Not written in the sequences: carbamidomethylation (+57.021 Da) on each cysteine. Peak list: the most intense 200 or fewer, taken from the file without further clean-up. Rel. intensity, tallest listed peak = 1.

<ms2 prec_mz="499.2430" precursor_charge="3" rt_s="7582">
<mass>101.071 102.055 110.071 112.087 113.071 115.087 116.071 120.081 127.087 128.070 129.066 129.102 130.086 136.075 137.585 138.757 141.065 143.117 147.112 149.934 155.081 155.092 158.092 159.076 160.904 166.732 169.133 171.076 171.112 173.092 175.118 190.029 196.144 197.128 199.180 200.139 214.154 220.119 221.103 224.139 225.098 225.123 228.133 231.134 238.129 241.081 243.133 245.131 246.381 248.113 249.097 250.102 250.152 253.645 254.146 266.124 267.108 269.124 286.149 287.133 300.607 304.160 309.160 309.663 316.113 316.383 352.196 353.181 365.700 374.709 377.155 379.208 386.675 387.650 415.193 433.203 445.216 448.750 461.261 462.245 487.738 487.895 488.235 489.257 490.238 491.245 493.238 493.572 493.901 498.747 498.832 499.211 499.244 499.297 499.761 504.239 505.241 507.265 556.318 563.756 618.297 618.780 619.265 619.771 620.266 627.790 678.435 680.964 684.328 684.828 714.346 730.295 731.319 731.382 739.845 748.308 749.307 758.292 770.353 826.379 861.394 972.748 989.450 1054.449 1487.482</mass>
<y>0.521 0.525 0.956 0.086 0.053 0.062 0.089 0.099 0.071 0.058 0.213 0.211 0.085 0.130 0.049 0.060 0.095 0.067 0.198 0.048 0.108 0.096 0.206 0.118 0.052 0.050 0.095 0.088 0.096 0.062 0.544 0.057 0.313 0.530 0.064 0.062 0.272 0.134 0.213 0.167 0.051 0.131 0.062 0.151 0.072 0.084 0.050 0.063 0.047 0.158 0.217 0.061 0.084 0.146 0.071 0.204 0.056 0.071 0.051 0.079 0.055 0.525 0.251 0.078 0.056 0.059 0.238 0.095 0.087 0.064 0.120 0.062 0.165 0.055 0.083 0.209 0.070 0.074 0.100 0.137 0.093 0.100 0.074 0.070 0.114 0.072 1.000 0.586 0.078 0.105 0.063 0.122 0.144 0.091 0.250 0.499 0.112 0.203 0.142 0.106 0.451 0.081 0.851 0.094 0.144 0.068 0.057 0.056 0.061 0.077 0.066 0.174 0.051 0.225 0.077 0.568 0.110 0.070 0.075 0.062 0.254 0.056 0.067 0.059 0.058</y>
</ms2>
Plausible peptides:
#1 QIQHQLEDAEER, 99%
Modifications: none | Formula: C61H98N20O24 | Calculated monoisotopic mass: 1494.7063 Da | Error: +0.6 ppm | Bond coverage: 11 of 11 | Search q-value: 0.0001 | Precursor neutral mass: 1494.707 Da
Annotated peaks:
m/z 493.238: precursor-18^3+
m/z 110.071: immonium H
m/z 619.265: y5
m/z 493.572: precursor-18^3+ isotope
m/z 748.308: y6
m/z 175.118: y1
m/z 102.055: immonium E
m/z 304.160: y2
m/z 101.071: a1
m/z 504.239: y4
m/z 618.297: b5-17
m/z 214.154: a2
m/z 861.394: y7
m/z 309.160: b5-18^2+
m/z 352.196: b3-18
m/z 731.382: b6-17
m/z 433.203: y3
m/z 158.092: y1-17
m/z 266.124: int. QH
m/z 507.265: b4
m/z 730.295: y6-18
m/z 224.139: b2-18
m/z 499.244: precursor^3+
m/z 620.266: y5 isotope
m/z 225.123: b2-17
m/z 490.238: b4-17
m/z 505.241: y4 isotope
m/z 749.307: y6 isotope
m/z 563.756: y9^2+
m/z 353.181: b3-17
m/z 487.738: b8-18^2+
m/z 365.700: b6-18^2+
m/z 112.087: immonium R-17
m/z 415.193: y3-18
m/z 618.780: y10-18^2+
m/z 287.133: y2-17
m/z 309.663: b5-18^2+ isotope
m/z 684.828: y11^2+ isotope
m/z 488.235: b8-18^2+ isotope
m/z 238.129: int. QH-28
m/z 491.245: b4-17 isotope
m/z 489.257: b4-18
m/z 627.790: y10^2+
m/z 989.450: y8
m/z 374.709: b6^2+
m/z 245.131: b4-18^2+
m/z 379.208: int. IQH
m/z 684.328: y11^2+
m/z 316.113: int. EDA
m/z 286.149: y2-18
m/z 243.133: int. LE

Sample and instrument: The sample was prepared from Brugia malayi. Sample details: material: whole worms; time: adult male; treatment: PNGase F deglycosylation in 18O water; extract: total tryptic peptides (no enrichment). Digestion protease: trypsin. Tandem mass spectra were obtained on Q Exactive.